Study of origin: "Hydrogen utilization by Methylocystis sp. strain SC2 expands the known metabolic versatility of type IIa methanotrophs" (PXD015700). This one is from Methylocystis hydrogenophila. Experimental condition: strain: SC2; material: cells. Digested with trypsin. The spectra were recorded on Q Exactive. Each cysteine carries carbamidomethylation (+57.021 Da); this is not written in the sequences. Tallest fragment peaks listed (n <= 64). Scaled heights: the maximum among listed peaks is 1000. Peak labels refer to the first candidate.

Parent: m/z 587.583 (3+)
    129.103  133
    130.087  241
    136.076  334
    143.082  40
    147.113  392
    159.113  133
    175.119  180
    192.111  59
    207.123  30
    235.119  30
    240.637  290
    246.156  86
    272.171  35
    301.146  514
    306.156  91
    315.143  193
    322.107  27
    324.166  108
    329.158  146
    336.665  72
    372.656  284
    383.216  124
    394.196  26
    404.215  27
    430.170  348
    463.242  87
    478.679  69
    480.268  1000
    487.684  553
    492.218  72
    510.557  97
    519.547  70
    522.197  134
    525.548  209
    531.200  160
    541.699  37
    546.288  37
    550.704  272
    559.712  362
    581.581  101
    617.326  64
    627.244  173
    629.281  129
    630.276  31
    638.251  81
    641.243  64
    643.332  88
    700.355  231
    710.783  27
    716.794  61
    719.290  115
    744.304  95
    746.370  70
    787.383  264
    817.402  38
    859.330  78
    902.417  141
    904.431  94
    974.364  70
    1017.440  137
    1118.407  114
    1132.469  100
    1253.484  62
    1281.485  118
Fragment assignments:
| m/z | ion |
|---|---|
| 480.27 | y4 |
| 487.68 | b8(2+) |
| 559.71 | b10(2+) |
| 430.17 | b7(2+) |
| 136.08 | immonium Y |
| 240.64 | y4(2+) |
| 372.66 | b6(2+) |
| 550.70 | b10-H2O(2+) |
| 787.38 | y7 |
| 700.36 | y6 |
| 315.14 | b5(2+) |
| 175.12 | y1 |
| 531.20 | b9(2+) |
| 329.16 | b3 |
| 902.42 | y8 |
| 1017.44 | y9 |
| 522.20 | b9-H2O(2+) |
| 629.28 | b5 |
| 383.22 | y3 |
| 1281.49 | b11 |
| 1118.41 | b10 |
| 581.58 | p-H2O(3+) |
| 1132.47 | y10 |
| 744.30 | b6 |
| 306.16 | int PHA |
| 643.33 | y5 |
| 463.24 | y4-NH3 |
| 246.16 | y2 |
| 859.33 | b7 |
| 492.22 | b4 |
| 974.36 | b8 |
| 478.68 | b8-H2O(2+) |
| 641.24 | b11(2+) |
| 1253.48 | a11 |
| 716.79 | y12(2+) |
| 192.11 | y3(2+) |
| 235.12 | int PH |
| 207.12 | int PH-CO |
| 394.20 | y7(2+) |
Peptide candidates:
1. GRDYHDDDSGYPHAR [confident]
Chemical formula: C73H101N25O27
Cleavages seen: 12 of 14
Cleavage: one end was not made by the enzyme
Residues whose order the peaks leave open: G1-D3